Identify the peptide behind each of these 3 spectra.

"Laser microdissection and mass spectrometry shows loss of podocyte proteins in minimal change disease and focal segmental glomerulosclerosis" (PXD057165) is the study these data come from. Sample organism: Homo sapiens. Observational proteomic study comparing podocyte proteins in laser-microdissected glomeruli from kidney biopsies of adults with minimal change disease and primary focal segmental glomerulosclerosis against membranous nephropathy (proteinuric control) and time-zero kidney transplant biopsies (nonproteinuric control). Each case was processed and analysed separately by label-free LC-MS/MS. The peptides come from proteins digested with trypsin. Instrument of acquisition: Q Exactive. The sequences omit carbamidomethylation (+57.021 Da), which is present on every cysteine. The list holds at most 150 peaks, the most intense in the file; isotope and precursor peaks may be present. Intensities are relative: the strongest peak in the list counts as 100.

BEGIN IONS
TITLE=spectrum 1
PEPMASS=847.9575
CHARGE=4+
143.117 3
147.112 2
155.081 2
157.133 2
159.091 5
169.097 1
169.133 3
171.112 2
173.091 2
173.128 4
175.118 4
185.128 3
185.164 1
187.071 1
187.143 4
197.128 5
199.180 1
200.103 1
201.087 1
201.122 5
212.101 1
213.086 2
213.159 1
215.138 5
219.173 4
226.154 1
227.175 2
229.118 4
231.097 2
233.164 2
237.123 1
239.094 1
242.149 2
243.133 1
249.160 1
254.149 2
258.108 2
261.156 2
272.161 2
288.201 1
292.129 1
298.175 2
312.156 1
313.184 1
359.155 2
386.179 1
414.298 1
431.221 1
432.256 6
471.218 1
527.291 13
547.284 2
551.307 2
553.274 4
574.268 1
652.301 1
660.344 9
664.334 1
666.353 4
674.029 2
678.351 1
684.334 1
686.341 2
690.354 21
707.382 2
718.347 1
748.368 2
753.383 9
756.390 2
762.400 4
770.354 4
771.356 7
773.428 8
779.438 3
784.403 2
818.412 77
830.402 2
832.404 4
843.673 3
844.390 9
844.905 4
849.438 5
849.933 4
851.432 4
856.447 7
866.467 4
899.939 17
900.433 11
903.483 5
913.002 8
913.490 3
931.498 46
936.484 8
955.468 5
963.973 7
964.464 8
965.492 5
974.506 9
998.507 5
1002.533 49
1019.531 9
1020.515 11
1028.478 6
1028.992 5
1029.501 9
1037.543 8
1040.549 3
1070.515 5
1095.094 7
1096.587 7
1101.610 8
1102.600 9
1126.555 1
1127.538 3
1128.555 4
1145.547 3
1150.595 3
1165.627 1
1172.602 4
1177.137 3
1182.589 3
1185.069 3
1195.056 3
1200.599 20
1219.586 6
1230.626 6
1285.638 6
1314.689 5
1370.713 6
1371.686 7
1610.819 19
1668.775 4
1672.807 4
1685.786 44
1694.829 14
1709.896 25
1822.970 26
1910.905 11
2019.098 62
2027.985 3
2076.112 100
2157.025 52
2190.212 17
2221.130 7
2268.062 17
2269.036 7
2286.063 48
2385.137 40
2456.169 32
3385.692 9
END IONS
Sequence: FRENLIYTYIGPVLVSVNPYRDLQIYSR
Match confidence: 0.98
Ion assignments: y1 175.118 | internal-GPV 254.149 | b5 660.344 | y5 666.353 | y12++ 762.400 | b6 773.428 | y6 779.438 | y15-NH3++ 903.483 | b7 936.484 | b8-H2O 1019.531 | b8-NH3 1020.515 | b8 1037.543 | y19++ 1095.094 | a9 1172.602 | b9-H2O 1182.589 | b9 1200.599 | b11 1370.713 | y13 1610.819 | y14 1709.896 | y15 1822.970 | y17 2019.098 | y18 2076.112

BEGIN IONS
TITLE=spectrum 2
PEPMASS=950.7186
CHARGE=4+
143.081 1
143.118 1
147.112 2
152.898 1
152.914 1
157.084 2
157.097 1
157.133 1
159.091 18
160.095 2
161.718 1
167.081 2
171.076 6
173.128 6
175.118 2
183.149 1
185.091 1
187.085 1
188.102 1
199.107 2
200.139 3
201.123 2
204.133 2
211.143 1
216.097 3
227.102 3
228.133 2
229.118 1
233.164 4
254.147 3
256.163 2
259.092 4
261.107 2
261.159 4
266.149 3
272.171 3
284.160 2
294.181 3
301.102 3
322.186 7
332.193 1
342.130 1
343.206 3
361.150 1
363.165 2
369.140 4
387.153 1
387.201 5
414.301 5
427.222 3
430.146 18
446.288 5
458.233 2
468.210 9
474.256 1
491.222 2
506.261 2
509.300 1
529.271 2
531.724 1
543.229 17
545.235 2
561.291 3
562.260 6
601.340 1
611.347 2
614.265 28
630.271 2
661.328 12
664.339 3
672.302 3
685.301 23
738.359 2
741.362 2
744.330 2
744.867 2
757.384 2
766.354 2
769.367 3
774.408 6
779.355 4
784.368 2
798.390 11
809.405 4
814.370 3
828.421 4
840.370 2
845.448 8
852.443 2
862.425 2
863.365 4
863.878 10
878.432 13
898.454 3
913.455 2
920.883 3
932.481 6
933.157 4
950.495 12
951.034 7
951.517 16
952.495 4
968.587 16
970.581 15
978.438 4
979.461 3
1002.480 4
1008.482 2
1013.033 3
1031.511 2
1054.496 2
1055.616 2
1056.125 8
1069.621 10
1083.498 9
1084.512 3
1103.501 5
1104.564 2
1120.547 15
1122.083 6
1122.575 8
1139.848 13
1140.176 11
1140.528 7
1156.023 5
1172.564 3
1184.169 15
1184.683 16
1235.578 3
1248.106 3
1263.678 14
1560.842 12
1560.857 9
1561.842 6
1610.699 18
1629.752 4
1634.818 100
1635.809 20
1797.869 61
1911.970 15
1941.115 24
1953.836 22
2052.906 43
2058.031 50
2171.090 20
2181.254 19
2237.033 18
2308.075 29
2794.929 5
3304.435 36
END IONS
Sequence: NTFQAVLASSDSSSYAIFLYPEDGLQFHTTFSKK
Match confidence: 0.90
Ion assignments: y1 147.112 | a2 188.102 | b2 216.097 | internal-PED 342.130 | b3 363.165 | b4 491.222 | b5-NH3 545.235 | b5 562.260 | b6 661.328 | b7-NH3 757.384 | b7 774.408 | b8-NH3 828.421 | b8 845.448 | b9 932.481 | b10-NH3 1002.480 | y14 1634.818 | y14 isotope 1635.809 | y15 1797.869 | y17 2058.031 | y18 2171.090

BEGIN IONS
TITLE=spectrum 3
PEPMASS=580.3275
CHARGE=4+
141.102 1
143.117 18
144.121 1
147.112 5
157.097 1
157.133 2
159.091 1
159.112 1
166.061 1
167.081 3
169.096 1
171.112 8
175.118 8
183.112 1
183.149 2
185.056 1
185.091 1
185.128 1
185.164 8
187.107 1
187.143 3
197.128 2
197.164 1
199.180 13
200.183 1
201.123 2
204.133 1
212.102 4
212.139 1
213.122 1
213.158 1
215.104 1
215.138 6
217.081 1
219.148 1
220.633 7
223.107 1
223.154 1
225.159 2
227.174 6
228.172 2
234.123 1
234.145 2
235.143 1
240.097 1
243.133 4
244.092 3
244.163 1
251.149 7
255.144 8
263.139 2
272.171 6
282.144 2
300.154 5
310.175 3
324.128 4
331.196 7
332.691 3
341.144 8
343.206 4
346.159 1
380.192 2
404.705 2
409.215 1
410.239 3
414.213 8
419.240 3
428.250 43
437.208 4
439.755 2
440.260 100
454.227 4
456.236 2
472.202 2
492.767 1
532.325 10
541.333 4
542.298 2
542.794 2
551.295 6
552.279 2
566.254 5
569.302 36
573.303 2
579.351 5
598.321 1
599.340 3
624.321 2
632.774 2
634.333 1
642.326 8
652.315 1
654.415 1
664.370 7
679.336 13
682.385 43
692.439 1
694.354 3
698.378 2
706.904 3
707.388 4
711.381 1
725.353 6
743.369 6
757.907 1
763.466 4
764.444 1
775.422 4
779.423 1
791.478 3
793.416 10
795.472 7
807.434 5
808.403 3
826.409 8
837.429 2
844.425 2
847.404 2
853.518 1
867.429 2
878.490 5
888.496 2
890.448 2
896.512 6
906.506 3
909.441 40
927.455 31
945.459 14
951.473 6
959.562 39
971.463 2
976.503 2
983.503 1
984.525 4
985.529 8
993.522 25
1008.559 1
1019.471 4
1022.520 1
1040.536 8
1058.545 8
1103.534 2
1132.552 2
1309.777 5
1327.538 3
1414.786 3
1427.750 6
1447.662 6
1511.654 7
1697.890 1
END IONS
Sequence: VKLEGHELPNELPAHLLPPSK
Match confidence: 0.99
Ion assignments: y1 147.112 | y3-H2O++ 157.097 | b2 228.172 | y2 234.145 | y3 331.196 | b6++ 332.691 | y4-H2O 410.239 | y4 428.250 | y5 541.333 | y6 654.415 | b6 664.370 | y13-NH3++ 698.378 | y13++ 706.904 | y7 791.478 | b7 793.416 | b8-H2O 888.496 | b8 906.506 | y9 959.562